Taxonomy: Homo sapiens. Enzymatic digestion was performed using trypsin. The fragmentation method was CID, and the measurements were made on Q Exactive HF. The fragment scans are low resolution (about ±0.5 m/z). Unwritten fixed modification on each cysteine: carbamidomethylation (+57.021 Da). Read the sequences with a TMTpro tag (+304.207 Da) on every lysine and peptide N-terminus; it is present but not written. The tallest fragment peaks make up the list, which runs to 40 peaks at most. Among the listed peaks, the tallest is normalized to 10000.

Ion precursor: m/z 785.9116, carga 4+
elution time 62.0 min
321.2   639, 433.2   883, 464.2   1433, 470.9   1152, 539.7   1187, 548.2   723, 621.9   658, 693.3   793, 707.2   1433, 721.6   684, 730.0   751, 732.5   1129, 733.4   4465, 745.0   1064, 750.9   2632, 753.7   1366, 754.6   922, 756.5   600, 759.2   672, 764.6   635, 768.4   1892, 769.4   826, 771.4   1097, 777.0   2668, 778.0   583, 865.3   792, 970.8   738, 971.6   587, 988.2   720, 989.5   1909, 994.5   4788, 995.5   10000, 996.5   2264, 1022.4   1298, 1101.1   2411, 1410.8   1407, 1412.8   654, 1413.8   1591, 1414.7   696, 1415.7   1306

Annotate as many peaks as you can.
m/z 470.9: y3++ +KGK
m/z 745.0: y5++ +KD
m/z 995.5: y9++
m/z 707.2: y10+++ +E
m/z 865.3: y14+++
m/z 433.2: b1+ +Q
m/z 548.2: b2+ +D
m/z 1022.4: b6+
m/z 1101.1: b13++
m/z 994.5: a6+

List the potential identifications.
1. QDTEEDEEEDEKDKGK - high

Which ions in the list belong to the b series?
b1, b2, b6 and b13.

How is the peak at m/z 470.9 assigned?
You are looking at y3++ at m/z 470.9, which corresponds to the last 3 residues (KGK), charge 2+.

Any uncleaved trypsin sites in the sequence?
2, after K12 and K14.